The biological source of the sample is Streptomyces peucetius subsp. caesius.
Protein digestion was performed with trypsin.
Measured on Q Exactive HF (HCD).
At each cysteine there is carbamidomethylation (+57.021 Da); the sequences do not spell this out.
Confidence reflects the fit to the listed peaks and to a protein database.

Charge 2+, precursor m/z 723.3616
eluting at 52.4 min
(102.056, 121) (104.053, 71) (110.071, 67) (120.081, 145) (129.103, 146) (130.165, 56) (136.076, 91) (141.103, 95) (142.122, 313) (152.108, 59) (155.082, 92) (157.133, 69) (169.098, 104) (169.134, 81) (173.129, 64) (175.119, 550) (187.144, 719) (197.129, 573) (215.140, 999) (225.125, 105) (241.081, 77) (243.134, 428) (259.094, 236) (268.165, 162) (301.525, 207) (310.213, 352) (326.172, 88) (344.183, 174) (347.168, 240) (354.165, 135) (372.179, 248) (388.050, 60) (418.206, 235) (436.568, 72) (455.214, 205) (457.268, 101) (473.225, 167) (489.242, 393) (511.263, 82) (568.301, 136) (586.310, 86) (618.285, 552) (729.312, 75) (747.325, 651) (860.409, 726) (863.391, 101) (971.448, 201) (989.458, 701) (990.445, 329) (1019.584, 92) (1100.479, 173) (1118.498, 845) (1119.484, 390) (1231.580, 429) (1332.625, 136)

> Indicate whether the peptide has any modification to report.
No modifications to list.

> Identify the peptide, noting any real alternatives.
1. ITIEELEEAAGDR - 0.99

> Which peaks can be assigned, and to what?
175.12 y1 | 347.17 y3 | 418.21 y4 | 489.24 y5 | 618.29 y6 | 747.33 y7 | 860.41 y8 | 989.46 y9 | 1118.50 y10 | 1231.58 y11 | 1332.63 y12 | 215.14 b2 | 457.27 b4 | 586.31 b5 | 729.31 y7-H2O | 971.45 y9-H2O | 1100.48 y10-H2O | 197.13 b2-H2O | 310.21 b3-H2O | 568.30 b5-H2O | 187.14 a2 | 225.13 int. IE-H2O | 241.08 int. EE-H2O | 243.13 int. IE | 259.09 int. EE | 326.17 int. TIE-H2O | 344.18 int. TIE | 354.17 int. IEE-H2O | 372.18 int. IEE | 473.23 int. TIEE | 102.06 imm. E

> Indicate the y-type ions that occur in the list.
y1, y3, y4, y5, y6, y7, y8, y9, y10, y11 and y12.